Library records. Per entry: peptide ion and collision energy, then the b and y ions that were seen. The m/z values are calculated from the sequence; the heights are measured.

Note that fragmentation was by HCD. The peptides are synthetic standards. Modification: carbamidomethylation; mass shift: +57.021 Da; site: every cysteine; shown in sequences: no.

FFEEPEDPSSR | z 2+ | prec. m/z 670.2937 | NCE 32
175.119;3 = y1,
262.151;2 = y2,
295.144;37 = b2,
394.183;23 = y7^2+,
424.187;17 = b3,
446.236;100 = y4,
553.229;4 = b4,
561.263;12 = y5,
690.305;5 = y6,
787.358;98 = y7,
916.401;24 = y8,
1045.443;38 = y9,
1192.512;4 = y10

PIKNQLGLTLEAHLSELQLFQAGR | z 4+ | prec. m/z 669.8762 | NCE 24
175.119;2 = y1,
211.144;3 = b2,
216.122;3 = y4^2+,
232.140;9 = y2,
289.656;20 = y5^2+,
291.174;1 = b5^2+,
303.178;25 = y3,
339.239;1 = b3,
346.198;12 = y6^2+,
347.716;7 = b6^2+,
376.227;2 = b7^2+,
410.227;7 = y7^2+,
431.236;55 = y4,
432.769;8 = b8^2+,
453.282;1 = b4,
466.769;4 = y8^2+,
472.605;4 = b13^3+,
483.293;6 = b9^2+,
510.300;3 = b14^3+,
539.310;5 = b15^3+,
539.835;3 = b10^2+,
578.305;100 = y5,
581.341;3 = b5,
582.325;19 = b16^3+,
604.356;4 = b11^2+,
620.019;17 = b17^3+,
631.349;1 = y11^2+,
639.874;2 = b12^2+,
662.705;58 = b18^3+,
691.389;66 = y6,
694.425;4 = b6,
699.878;2 = y12^2+,
700.400;16 = b19^3+,
708.404;4 = b13^2+,
735.397;4 = y13^2+,
749.423;3 = b20^3+,
764.946;4 = b14^2+,
792.109;2 = b21^3+,
799.918;5 = y14^2+,
808.462;3 = b15^2+,
815.788;1 = b22^3+,
819.447;15 = y7,
822.787;4 = y22^3+,
856.460;6 = y15^2+,
860.482;3 = y23^3+,
872.983;38 = b16^2+,
906.984;10 = y16^2+,
929.525;40 = b17^2+,
932.531;2 = y8,
963.526;2 = y17^2+,
965.578;1 = b9,
992.037;9 = y18^2+,
993.555;64 = b18^2+,
1050.097;23 = b19^2+,
1061.574;1 = y9,
1123.631;3 = b20^2+,
1148.606;3 = y10,
1261.690;1 = y11,
1278.742;1 = b12

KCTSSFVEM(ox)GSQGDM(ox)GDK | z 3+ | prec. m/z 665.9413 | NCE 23
147.113;13 = y1,
262.140;3 = y2,
319.161;18 = y3,
383.655;19 = y7^2+,
390.181;4 = b3,
405.694;21 = b7^2+,
427.171;11 = y8^2+,
455.682;19 = y9^2+,
466.197;16 = y4,
470.216;34 = b8^2+,
529.200;69 = y10^2+,
543.733;53 = b9^2+,
564.245;14 = b5,
572.244;32 = b10^2+,
581.224;11 = y5,
593.721;47 = y11^2+,
615.760;29 = b11^2+,
638.245;97 = y6,
643.255;17 = y12^2+,
679.789;20 = b12^2+,
708.300;4 = b13^2+,
711.313;81 = b6,
765.814;4 = b14^2+,
766.304;53 = y7,
810.381;95 = b7,
839.331;5 = b15^2+,
853.336;32 = y8,
854.345;5 = y16^2+,
910.357;100 = y9,
925.356;10 = b17^2+,
939.424;63 = b8,
1057.392;35 = y10,
1086.459;16 = b9,
1143.481;4 = b10,
1186.435;25 = y11

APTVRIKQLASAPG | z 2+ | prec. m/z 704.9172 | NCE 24
169.097;2 = b2,
173.092;37 = y2,
244.129;6 = y3,
270.145;1 = b3,
331.161;1 = y4,
402.198;1 = y5,
447.780;1 = b8^2+,
515.282;1 = y6,
525.314;3 = b5,
539.840;8 = b10^2+,
583.356;15 = b11^2+,
618.875;100 = b12^2+,
620.872;1 = y12^2+,
638.398;3 = b6,
643.341;1 = y7,
667.401;5 = b13^2+,
669.399;1 = y13^2+,
766.493;3 = b7,
771.436;1 = y8,
894.552;3 = b8,
1007.636;4 = b9,
1078.673;5 = b10,
1165.705;4 = b11,
1236.742;20 = b12

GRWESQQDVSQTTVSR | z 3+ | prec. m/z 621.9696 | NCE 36
175.119;11 = y1,
214.130;9 = b2,
262.151;11 = y2,
308.646;2 = b5^2+,
361.219;9 = y3,
372.675;5 = b6^2+,
400.209;2 = b3,
436.704;4 = b7^2+,
462.267;27 = y4,
494.218;7 = b8^2+,
529.252;37 = b4,
563.315;50 = y5,
616.284;22 = b5,
691.373;30 = y6,
744.342;36 = b6,
778.405;100 = y7,
872.401;12 = b7,
877.474;23 = y8,
987.428;71 = b8,
992.501;20 = y9,
1086.496;7 = b9,
1120.559;5 = y10

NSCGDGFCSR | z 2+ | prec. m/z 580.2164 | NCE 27
175.119;4 = y1,
202.082;25 = b2,
262.151;12 = y2,
362.113;23 = b3,
422.182;24 = y3,
479.679;39 = y8^2+,
523.195;18 = y9^2+,
534.161;4 = b5,
569.250;13 = y4,
626.271;48 = y5,
738.251;1 = b7,
741.298;25 = y6,
798.320;100 = y7,
958.351;55 = y8,
1045.383;4 = y9

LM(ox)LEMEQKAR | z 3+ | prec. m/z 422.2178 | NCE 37
175.119;92 = y1,
246.156;70 = y2,
261.127;37 = b2,
374.211;3 = b3,
374.251;53 = y3,
381.700;16 = y6^2+,
446.221;7 = y7^2+,
502.310;61 = y4,
502.763;8 = y8^2+,
631.352;73 = y5,
762.393;100 = y6,
891.435;68 = y7,
1004.519;11 = y8